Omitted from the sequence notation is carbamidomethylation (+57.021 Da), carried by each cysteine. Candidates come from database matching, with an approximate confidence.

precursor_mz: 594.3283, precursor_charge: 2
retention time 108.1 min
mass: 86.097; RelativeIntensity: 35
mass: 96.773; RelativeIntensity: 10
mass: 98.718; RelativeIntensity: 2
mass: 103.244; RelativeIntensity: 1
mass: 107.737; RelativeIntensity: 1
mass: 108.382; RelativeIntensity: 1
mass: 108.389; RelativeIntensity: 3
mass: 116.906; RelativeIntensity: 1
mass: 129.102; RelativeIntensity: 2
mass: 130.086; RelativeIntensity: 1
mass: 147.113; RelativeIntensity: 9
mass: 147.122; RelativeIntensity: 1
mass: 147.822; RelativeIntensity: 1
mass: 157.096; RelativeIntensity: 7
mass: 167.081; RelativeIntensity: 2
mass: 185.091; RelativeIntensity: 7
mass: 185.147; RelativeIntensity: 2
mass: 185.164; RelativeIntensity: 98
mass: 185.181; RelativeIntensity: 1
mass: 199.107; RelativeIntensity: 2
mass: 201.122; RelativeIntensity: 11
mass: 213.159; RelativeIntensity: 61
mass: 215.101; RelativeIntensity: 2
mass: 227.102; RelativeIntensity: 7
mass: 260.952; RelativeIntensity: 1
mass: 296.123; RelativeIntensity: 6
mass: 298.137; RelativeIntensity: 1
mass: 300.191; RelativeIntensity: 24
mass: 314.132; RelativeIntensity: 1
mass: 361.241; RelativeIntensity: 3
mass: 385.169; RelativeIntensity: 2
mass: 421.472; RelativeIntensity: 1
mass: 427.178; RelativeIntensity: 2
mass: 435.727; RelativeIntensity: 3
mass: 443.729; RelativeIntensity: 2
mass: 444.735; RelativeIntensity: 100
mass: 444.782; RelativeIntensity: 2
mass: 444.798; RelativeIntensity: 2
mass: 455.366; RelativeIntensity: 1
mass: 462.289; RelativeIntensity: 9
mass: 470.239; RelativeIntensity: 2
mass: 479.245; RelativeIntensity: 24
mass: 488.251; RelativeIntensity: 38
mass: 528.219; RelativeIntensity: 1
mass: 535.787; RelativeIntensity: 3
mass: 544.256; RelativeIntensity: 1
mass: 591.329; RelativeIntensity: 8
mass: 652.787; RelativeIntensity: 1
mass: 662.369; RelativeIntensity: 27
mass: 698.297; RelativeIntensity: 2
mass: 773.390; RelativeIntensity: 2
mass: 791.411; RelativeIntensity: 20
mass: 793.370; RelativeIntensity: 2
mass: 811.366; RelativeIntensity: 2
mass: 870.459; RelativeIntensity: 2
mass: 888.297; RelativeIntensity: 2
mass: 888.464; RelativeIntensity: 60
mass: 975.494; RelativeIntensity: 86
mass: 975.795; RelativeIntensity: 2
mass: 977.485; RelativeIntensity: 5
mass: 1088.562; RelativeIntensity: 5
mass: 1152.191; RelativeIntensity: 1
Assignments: 86.10: imm. L/I, 129.10: y1-H2O, 130.09: y1-NH3, 147.11: y1, 157.10: SP-CO internal, 167.08: SP-H2O internal, 185.09: SP internal, 185.16: a2, 199.11: PE-CO internal, 201.12: LS internal, 213.16: b2, 227.10: PE internal, 296.12: SPE-H2O internal, 298.14: PEA internal, 300.19: b3, 314.13: SPE internal, 361.24: y3, 385.17: SPEA internal, 427.18: PEAE internal, 435.73: y8-H2O++, 444.74: y8++, 462.29: y4, 479.25: y9-H2O++, 488.25: y9++, 535.79: y10-H2O++, 591.33: y5, 662.37: y6, 791.41: y7, 870.46: y8-H2O, 888.46: y8, 975.49: y9
Best hit: VLSPEAETTLK [confident, 99%]
Monoisotopic mass: 1186.6445 Da
Error: -2.1 ppm
Cleavages seen: 8 of 10
Observed mass: 1186.642 Da

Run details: Protein digestion was performed with trypsin. Acquisition: HCD on Q Exactive.